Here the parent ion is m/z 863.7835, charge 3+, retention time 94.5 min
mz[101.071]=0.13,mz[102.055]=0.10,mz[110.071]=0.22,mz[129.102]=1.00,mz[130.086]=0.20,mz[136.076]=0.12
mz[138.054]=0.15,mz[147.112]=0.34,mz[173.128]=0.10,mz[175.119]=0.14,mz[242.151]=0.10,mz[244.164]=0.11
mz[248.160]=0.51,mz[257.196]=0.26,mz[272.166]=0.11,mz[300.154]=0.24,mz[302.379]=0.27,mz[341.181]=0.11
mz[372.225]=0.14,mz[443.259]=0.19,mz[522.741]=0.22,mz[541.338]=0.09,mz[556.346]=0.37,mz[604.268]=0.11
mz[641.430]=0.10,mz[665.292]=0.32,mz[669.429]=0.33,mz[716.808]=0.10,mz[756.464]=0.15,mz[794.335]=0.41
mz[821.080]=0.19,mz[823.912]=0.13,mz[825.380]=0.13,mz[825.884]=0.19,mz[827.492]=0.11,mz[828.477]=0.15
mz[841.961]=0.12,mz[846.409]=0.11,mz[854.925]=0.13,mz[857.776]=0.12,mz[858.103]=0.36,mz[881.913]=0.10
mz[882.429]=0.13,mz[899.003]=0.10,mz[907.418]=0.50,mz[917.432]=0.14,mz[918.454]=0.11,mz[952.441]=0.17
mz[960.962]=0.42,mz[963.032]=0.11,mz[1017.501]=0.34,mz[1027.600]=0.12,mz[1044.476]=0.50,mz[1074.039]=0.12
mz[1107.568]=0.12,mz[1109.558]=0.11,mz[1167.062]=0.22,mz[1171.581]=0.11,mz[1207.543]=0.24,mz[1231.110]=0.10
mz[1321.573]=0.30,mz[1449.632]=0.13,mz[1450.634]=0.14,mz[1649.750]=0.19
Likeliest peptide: KKDALLSALSIQNYHLEC(+71.04)NETK
Reliability: fair, 70%
Alternatives: another sequence or form [speculative, 30%]
Neutral mass: 2588.329 Da
Explained peaks: 147.11 (y1), 248.16 (y2), 665.29 (y5), 794.34 (y6), 907.42 (y7), 1044.48 (y8), 522.74 (y8²⁺), 1207.54 (y9), 604.27 (y9²⁺), 1321.57 (y10), 1449.63 (y11), 1649.75 (y13), 825.38 (y13²⁺), 881.91 (y14²⁺), 917.43 (y15²⁺), 960.96 (y16²⁺), 1017.50 (y17²⁺), 1074.04 (y18²⁺), 1109.56 (y19²⁺), 1167.06 (y20²⁺), 1231.11 (y21²⁺), 821.08 (y21³⁺), 257.20 (b2), 129.10 (b2²⁺), 372.23 (b3), 443.26 (b4), 556.35 (b5), 669.43 (b6), 756.46 (b7), 827.49 (b8), 1027.60 (b10), 841.96 (b15²⁺), 963.03 (b17²⁺), 1171.58 (b20²⁺), 130.09 (y1-NH3), 716.81 (y11-NH3²⁺), 952.44 (y16-NH3²⁺), 641.43 (a6), 857.78 (parent-H2O³⁺), 858.10 (parent-NH3³⁺), 242.15 (internal-IQ), 300.15 (internal-DAL), 101.07 (imm Q), 102.06 (imm E), 110.07 (imm H), 136.08 (imm Y), 825.88 (y13²⁺+i), 882.43 (y14²⁺+i), 1450.63 (y11+i)

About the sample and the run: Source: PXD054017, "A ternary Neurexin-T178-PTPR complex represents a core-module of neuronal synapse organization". Species in the dataset: Mus musculus and Rattus norvegicus. Proteolytic enzyme: trypsin. Acquired with HCD fragmentation.